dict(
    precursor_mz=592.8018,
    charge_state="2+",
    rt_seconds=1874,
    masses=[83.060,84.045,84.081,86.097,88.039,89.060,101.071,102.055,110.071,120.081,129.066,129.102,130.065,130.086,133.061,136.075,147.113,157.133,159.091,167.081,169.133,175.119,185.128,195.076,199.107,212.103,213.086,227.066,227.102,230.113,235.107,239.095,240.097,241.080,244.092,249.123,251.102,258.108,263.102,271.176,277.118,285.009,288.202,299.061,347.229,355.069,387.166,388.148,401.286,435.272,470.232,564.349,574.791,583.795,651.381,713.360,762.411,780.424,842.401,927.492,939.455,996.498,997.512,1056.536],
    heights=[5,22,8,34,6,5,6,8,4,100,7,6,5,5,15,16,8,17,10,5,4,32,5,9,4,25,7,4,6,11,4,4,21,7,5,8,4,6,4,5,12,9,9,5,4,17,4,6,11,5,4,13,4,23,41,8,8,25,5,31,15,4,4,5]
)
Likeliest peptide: QEFESYLIR
Estimated probability: 99%
Monoisotopic mass: 1183.5873 Da | Precursor mass error: +1.4 ppm | Matched intensity: 63% | Backbone bonds with an ion: 8 of 8 | Precursor neutral mass: 1183.589 Da
Assignments: 175.119 y1, 288.202 y2, 401.286 y3, 564.349 y4, 651.381 y5, 780.424 y6, 927.492 y7, 1056.536 y8, 258.108 b2, 271.176 y2-NH3, 762.411 y6-H2O, 240.097 b2-H2O, 241.080 b2-NH3, 387.166 b3-H2O, 388.148 b3-NH3, 101.071 a1, 230.113 a2, 583.795 precursor-H2O 2+, 249.123 internal EF-CO, 251.102 internal SY, 277.118 internal EF, 84.045 immonium E-H2O, 86.097 immonium L/I, 102.055 immonium E, 120.081 immonium F, 136.075 immonium Y

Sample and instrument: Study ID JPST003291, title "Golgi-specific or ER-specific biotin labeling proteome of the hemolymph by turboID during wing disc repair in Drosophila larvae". The sample comes from Drosophila melanogaster. Conditions of this sample: material: larval hemolymph; genotype: fat body Mgat2-V5-TurboID (Golgi-targeted); treatment: wing disc ablation. Peptides were generated by digestion with trypsin. MS instrument: Q Exactive | fragmentation: HCD.